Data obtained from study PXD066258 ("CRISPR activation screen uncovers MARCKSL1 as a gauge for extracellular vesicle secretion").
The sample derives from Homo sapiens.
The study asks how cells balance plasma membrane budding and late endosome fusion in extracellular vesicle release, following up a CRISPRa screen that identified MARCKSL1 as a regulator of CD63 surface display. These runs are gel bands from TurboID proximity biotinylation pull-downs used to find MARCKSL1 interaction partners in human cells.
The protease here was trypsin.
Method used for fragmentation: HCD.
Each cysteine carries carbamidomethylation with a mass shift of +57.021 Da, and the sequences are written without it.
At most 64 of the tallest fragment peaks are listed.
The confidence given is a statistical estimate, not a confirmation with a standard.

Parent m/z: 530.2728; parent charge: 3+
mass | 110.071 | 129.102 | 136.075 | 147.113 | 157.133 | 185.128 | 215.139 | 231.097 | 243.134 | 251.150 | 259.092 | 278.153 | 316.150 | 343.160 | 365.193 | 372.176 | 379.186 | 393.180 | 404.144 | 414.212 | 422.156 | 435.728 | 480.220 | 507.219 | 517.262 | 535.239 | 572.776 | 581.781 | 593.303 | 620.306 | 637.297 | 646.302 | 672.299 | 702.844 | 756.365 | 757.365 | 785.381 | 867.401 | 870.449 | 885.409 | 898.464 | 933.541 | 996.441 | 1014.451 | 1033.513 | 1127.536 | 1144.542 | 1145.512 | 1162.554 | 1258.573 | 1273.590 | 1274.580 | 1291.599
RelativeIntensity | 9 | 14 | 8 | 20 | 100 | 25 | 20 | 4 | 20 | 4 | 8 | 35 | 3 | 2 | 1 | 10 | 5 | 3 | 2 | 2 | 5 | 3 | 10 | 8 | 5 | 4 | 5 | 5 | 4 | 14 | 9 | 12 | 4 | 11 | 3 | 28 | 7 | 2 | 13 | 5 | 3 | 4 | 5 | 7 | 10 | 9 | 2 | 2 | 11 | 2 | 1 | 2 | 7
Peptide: AIIEEYLHLNDMK
Match probability: 99%
PTMs: none; Chemical formula: C71H113N17O22S; Monoisotopic mass: 1587.7967 Da; Precursor error: -0.1 ppm; Cleavages seen: 11 of 12; Protein match: Eukaryotic translation initiation factor 4 gamma 1 (EIF4G1, Q04637); Location: 1248-1260; Observed mass: 1587.797 Da
Assigned peaks: y1 +K = 147.113; y2 +M = 278.153; y3 +D = 393.180; y4 +N = 507.219; y5 +L = 620.306; y6 +H = 757.365; y6²⁺ = 379.186; y7 +L = 870.449; y7²⁺ = 435.728; y8 +Y = 1033.513; y8²⁺ = 517.262; y9 +E = 1162.554; y9²⁺ = 581.781; y10 +E = 1291.599; y10²⁺ = 646.302; y11²⁺ +I = 702.844; b2 +AI = 185.128; y1-H2O = 129.102; y9-H2O = 1144.542; y9-H2O²⁺ = 572.776; y10-H2O = 1273.590; y10-NH3 = 1274.580; y10-H2O²⁺ = 637.297; a2 = 157.133; int(IE-CO) = 215.139; int(EE-CO) = 231.097; int(IE) = 243.134; int(LH) = 251.150; int(EE) = 259.092; int(LND) = 343.160; int(HLN) = 365.193; int(IEE) = 372.176; int(EEY-H2O) = 404.144; int(YLH) = 414.212; int(EEY) = 422.156; int(HLND) = 480.220; int(IEEY) = 535.239; imm. H = 110.071; imm. Y = 136.075